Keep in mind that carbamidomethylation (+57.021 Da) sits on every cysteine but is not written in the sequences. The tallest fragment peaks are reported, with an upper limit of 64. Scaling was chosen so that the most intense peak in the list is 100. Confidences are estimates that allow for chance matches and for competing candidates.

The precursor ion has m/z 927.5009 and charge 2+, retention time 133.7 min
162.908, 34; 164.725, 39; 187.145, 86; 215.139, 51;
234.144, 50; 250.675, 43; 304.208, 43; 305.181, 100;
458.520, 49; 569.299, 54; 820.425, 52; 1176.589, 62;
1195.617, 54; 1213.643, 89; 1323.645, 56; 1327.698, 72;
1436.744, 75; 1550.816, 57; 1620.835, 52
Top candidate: TLAQLNPESSLFIIASK with a sodium ion in place of a proton (+21.982 Da); the site is not settled - 90%
Measured neutral mass: 1852.987 Da
Fragment matches: a(2) 187.145, b(2) 215.139, y(2) 234.144, y(3) 305.181, y(15)^2+ 820.425, b(11) 1176.589, y(11)-18 1195.617, y(11) 1213.643, b(12) 1323.645, y(12) 1327.698, b(13) 1436.744, y(14)-18 1550.816, b(15) 1620.835

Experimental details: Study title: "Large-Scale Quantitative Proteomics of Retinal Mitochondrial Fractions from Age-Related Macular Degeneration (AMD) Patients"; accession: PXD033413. The sample was taken from Homo sapiens. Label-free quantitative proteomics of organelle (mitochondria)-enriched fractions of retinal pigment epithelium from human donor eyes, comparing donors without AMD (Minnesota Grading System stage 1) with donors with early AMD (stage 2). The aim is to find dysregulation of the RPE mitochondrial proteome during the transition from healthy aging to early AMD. Experimental condition: material: retinal pigment epithelium, organelle-enriched fraction; clinical group: early AMD (Minnesota Grading System stage 2). The proteins had been digested by trypsin. The instrument was Orbitrap Fusion Lumos.